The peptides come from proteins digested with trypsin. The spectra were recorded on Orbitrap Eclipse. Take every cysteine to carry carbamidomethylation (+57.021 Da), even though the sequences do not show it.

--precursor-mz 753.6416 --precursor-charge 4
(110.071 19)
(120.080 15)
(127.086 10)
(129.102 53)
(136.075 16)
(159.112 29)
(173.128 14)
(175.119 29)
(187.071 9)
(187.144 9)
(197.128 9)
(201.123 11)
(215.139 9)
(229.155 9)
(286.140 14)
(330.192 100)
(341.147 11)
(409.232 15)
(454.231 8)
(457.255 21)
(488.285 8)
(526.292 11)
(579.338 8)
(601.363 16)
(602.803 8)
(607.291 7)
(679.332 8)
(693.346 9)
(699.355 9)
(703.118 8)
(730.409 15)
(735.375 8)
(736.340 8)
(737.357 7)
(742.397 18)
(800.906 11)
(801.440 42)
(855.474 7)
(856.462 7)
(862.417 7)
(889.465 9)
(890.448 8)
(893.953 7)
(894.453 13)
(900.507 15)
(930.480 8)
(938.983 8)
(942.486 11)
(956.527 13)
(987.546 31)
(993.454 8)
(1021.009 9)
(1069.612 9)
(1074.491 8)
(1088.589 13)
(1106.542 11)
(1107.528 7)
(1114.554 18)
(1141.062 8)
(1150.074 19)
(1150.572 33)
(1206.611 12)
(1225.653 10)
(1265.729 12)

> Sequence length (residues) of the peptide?
It contains 28 residues.

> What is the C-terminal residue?
Arginine (R)

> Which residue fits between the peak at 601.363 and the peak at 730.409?
The residue matching the gap of 129.046 is glutamate (E), residue mass 129.043.

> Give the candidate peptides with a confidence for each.
SVKGEVIASTFDRPPSDHTSVAELAIER
P(correct): 0.99
Next best: -

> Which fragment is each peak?
Imm-H 110.071, Imm-F 120.080, a2 159.112, y1 175.119, int(GEV) 286.140, y4 488.285, y5 601.363, y6 730.409, y7 801.440, y16^2+ 889.465, b17^2+ 893.953, b17^2+ isotope 894.453, y8 900.507, y26^3+ 942.486, y9 987.546, y10 1088.589, y20^2+ 1114.554, y21-18^2+ 1141.062, y21^2+ 1150.074, y21^2+ isotope 1150.572, y22^2+ 1206.611, y11 1225.653
Probable co-eluting peptide: YTGAAQAAGAMPVLTLYGIPHR [z=3] - y3 409.232, y5 579.338, y6 742.397, y8 956.527, y9 1069.612, y11 1265.729